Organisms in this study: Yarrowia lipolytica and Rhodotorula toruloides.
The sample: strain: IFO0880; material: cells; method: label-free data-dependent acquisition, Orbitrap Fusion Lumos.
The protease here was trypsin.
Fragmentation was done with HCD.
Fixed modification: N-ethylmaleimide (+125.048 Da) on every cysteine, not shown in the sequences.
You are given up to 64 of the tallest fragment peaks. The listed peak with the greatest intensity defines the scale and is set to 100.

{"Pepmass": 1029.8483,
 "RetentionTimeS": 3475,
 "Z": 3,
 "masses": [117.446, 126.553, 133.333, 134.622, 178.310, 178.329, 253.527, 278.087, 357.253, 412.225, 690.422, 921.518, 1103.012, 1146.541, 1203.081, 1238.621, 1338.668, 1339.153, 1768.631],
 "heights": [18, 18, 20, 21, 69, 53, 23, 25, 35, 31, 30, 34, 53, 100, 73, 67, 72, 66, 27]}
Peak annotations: y(3) +PLK (357.253) | y(8) (921.518) | y(21) 2+ (1103.012) | y(22) 2+ +S (1146.541) | y(23) 2+ +L (1203.081) | y(24) 2+ +A (1238.621) | y(26) 2+ +SL (1338.668) | b(5) (412.225)
Hits:
  GGPSLSLALSTNTSPNGHSTTADGEQIHPLK (60%)
Precursor neutral mass: 3086.523 Da